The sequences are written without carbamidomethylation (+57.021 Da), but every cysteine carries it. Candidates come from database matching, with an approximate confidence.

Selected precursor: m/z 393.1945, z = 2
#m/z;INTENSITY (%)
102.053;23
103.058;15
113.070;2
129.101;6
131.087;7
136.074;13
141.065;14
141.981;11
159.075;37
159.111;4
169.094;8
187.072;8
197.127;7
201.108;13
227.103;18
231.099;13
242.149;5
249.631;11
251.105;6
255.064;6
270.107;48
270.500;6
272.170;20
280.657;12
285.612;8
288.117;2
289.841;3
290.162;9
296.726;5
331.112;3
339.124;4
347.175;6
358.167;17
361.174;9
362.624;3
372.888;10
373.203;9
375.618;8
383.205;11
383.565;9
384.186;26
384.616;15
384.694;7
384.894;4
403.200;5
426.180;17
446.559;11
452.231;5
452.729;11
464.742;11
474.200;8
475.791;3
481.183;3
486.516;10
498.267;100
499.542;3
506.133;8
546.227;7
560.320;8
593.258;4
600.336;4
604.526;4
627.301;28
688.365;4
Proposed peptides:
#1 GTEPEPR (65%)
Observed mass: 784.374 Da
Peak assignments:
| m/z | ion |
|---|---|
| 102.053 | Imm-E |
| 141.065 | b2-18 |
| 159.075 | b2 |
| 270.107 | b3-18 |
| 272.170 | y2 |
| 288.117 | b3 |
| 383.205 | y3-18 |
| 384.186 | prec-18^2 |
| 498.267 | y4 |
| 593.258 | b6-18 |
| 627.301 | y5 |

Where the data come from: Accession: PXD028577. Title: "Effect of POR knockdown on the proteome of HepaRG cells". The material is from Homo sapiens. Protease used: trypsin. Acquired on 6550 iFunnel Q-TOF LC/MS.